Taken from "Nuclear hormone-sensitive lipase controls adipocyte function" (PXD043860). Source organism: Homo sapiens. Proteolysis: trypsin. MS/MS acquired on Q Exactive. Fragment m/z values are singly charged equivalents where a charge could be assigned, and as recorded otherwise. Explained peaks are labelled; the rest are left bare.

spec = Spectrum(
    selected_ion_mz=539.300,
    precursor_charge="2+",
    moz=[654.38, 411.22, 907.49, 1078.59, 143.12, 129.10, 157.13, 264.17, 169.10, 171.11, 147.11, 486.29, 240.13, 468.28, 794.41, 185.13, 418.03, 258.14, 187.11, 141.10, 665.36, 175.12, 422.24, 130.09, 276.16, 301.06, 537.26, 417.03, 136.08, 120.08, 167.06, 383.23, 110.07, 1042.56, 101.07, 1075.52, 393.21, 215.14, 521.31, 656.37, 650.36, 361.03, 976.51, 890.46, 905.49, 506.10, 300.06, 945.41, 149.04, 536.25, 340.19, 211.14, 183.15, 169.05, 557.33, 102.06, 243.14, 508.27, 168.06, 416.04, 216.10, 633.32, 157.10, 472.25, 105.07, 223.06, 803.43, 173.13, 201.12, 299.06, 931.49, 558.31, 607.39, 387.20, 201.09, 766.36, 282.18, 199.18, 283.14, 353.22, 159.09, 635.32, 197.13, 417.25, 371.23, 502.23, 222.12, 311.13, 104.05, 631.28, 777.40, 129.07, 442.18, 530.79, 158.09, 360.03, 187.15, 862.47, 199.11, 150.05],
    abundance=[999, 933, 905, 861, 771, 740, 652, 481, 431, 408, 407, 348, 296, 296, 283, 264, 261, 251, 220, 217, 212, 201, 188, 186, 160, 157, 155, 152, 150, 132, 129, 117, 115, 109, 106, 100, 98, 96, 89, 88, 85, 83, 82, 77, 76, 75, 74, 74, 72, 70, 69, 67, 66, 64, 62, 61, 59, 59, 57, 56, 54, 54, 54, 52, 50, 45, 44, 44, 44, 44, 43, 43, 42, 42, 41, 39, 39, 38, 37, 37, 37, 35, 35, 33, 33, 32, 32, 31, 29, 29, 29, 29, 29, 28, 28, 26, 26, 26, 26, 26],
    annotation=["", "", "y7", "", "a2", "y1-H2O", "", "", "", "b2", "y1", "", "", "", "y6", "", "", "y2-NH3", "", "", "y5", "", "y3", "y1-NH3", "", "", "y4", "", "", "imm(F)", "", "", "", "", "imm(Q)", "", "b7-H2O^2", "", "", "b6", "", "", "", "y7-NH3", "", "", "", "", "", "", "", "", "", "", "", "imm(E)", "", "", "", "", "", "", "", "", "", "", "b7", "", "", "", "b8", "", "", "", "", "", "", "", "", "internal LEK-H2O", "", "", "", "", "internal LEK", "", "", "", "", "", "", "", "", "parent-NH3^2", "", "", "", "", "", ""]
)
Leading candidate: GLLEKDFQK (99%)
Chemical formula: C49H80N12O15
Calculated monoisotopic mass: 1076.5866 Da
Matched intensity: 34%
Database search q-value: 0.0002
From protein: Serine hydroxymethyltransferase, cytosolic (SHMT1, P34896)
Position in protein: 412-420